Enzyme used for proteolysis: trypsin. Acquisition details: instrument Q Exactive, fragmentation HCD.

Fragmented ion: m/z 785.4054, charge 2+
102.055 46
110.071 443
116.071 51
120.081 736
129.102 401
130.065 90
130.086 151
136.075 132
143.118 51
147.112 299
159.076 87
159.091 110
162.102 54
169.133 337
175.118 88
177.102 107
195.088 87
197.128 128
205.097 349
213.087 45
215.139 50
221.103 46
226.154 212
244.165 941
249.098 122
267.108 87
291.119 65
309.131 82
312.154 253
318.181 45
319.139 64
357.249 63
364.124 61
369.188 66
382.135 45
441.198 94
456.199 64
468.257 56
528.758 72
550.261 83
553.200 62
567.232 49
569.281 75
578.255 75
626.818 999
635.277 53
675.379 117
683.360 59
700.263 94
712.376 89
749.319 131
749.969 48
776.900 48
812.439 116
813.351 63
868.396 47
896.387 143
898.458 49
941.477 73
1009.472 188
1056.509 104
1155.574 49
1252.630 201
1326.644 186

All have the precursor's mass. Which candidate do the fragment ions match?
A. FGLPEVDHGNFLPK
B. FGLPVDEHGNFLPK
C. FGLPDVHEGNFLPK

B, that is, FGLPVDEHGNFLPK.

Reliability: confident, 99%
Peak labels: 626.818 y11^2; 244.165 y2; 120.081 imm F; 110.071 imm H; 129.102 y1-H2O; 205.097 b2; 169.133 internal PV-CO; 147.112 y1; 312.154 internal PVD; 226.154 y2-H2O; 1252.630 y11; 1326.644 b12; 130.086 y1-NH3; 197.128 internal PV; 249.098 internal EH-H2O; 675.379 y6; 812.439 y7; 177.102 a2; 1056.509 y9; 441.198 internal PVDE; 267.108 internal EH; 195.088 internal HG; 309.131 internal HGN; 569.281 y10-H2O^2; 578.255 internal PVDEH; 941.477 y8; 528.758 y9^2; 456.199 internal HGNF; 319.139 internal GNF; 357.249 y3; 364.124 internal DEH-H2O; 683.360 y12^2; 635.277 internal PVDEHG; 1155.574 y10; 102.055 imm E; 382.135 internal DEH; 318.181 b3